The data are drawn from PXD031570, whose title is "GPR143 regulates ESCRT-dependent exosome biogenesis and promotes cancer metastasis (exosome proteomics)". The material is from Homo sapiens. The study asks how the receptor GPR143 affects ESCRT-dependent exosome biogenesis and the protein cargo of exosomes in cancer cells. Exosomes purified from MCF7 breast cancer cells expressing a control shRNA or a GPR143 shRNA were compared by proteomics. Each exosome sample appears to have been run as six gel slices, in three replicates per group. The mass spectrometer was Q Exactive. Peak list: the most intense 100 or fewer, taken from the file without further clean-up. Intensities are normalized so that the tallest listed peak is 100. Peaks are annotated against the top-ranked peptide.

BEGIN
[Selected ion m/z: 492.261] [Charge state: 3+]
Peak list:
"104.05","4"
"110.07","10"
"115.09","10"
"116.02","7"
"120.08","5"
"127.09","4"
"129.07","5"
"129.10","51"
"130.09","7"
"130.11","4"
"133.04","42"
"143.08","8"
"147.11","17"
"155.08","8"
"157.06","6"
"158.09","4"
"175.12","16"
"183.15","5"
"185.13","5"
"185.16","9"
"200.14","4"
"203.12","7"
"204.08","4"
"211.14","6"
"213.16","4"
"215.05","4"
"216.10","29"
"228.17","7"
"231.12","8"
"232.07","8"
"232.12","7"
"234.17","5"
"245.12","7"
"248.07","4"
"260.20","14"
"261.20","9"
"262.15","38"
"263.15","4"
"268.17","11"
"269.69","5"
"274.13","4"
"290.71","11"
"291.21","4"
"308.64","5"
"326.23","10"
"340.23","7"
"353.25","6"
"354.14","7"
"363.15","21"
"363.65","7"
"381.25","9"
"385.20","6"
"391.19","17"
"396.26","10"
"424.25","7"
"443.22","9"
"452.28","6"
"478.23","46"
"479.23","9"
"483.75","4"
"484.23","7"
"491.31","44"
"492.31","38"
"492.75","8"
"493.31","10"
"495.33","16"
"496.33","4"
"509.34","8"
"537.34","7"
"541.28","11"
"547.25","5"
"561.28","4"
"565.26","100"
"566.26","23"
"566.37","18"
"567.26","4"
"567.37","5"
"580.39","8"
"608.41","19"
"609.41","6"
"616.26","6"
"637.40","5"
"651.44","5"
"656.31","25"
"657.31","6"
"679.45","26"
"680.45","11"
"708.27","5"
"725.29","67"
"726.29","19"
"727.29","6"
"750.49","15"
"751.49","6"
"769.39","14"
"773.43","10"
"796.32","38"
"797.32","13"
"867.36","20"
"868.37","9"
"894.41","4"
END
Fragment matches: 175.12 y1, 262.15 y2, 391.19 y3, 478.23 y4, 565.26 y5, 725.29 y6, 363.15 y6^2+, 796.32 y7, 867.36 y8, 228.17 b2, 495.33 b5, 608.41 b6, 679.45 b7, 340.23 b7^2+, 750.49 b8, 158.09 y1-NH3, 245.12 y2-NH3, 274.13 y5-H2O^2+, 708.27 y6-NH3, 354.14 y6-H2O^2+, 211.14 b2-NH3, 268.17 b3-NH3, 115.09 internal AA-CO, 127.09 internal GP-CO, 143.08 internal AA, 155.08 internal GP, 185.13 internal LA, 204.08 internal AC[Carbamidomethyl]-CO, 232.07 internal AC[Carbamidomethyl], 248.07 internal C[Carbamidomethyl]S, 381.25 internal GPLL, 396.26 internal KGPL, 133.04 imm C(cam), 263.15 y2 isotope, 363.65 y6^2+ isotope, 479.23 y4 isotope, 496.33 b5 isotope, 566.26 y5 isotope, 567.26 y5 2nd isotope, 609.41 b6 isotope, 680.45 b7 isotope, 726.29 y6 isotope, 727.29 y6 2nd isotope, 751.49 b8 isotope, 797.32 y7 isotope, 868.37 y8 isotope
Putative IDs: {"VKGPLLAAC[Carbamidomethyl]SSESR": "secure"}
Elemental formula: C61H107N19O21S
Calculated monoisotopic mass: 1473.7610 Da
Share of listed intensity explained: 57%
Backbone bonds with an ion: 10 of 13
Source protein: AP-4 complex subunit beta-1 (AP4B1, Q9Y6B7)
Taxon: Homo sapiens
Residues the ladder does not order: V1-K2, G3-L5